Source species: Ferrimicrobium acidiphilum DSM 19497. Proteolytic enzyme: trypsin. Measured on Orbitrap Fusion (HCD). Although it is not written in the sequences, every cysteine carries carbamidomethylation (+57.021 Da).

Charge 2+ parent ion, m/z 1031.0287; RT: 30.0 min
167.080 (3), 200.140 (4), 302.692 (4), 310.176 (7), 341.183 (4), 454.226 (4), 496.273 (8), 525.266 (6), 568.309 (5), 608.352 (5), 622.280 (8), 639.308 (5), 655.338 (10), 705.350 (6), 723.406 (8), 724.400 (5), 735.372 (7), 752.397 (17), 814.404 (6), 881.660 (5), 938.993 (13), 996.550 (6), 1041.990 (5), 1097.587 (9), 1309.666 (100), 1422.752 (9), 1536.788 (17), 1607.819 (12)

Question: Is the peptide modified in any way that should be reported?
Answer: No, none.

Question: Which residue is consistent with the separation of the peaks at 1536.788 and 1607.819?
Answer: A difference of 71.031 is observed; it matches alanine (A), residue mass 71.037.

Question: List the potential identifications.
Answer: PSPTAANLPDTTTAGAVSVYK (almost certain)

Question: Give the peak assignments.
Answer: b2-H2O 167.080; y2 310.176; int(PTAA) 341.183; b5 454.226; y4 496.273; b6 525.266; int(PTAANL) 568.309; b7-NH3 622.280; b7 639.308; y13++ 655.338; y7 723.406; a8 724.400; b8-NH3 735.372; b8 752.397; y19++ 938.993; y10 996.550; y11 1097.587; y13 1309.666; y14 1422.752; y15 1536.788; y16 1607.819